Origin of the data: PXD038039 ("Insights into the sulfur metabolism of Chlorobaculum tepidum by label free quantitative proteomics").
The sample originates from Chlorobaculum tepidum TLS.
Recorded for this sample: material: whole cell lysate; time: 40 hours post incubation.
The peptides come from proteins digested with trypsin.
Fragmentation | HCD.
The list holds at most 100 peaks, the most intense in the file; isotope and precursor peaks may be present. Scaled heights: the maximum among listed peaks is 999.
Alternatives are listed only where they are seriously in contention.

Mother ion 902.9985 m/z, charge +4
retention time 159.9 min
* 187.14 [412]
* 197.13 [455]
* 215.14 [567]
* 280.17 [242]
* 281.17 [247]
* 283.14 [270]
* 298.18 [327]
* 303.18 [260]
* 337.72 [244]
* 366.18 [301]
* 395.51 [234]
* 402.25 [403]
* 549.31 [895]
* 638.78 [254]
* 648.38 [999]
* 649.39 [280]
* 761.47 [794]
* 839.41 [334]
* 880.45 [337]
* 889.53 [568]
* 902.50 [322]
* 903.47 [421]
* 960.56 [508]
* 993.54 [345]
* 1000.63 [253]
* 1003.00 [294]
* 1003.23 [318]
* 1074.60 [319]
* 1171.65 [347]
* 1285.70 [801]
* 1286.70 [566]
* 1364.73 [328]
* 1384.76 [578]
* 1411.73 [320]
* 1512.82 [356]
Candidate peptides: {"LTTAQIHDIYLGKITNWKQVGGPNAQIVFVQR": 0.90}
Mods: none | Theoretical neutral mass: 3607.9627 Da | Intensity explained: 74% | Bond coverage: 15 of 31 | Source protein: Phosphate-binding protein (CT0895, Q8KDZ9) | Protein positions: 121-152 | Organism: Chlorobaculum tepidum
Labelled peaks:
303.18 → y2
402.25 → y3
549.31 → y4
648.38 → y5
761.47 → y6
889.53 → y7
960.56 → y8
1074.60 → y9
1171.65 → y10
1285.70 → y12
1384.76 → y13
1512.82 → y14
215.14 → b2
880.45 → b8
993.54 → b9
197.13 → b2-H2O
298.18 → b3-H2O
187.14 → a2
283.14 → int(PNA)
366.18 → int(IHD)
649.39 → y5+i
1286.70 → y12+i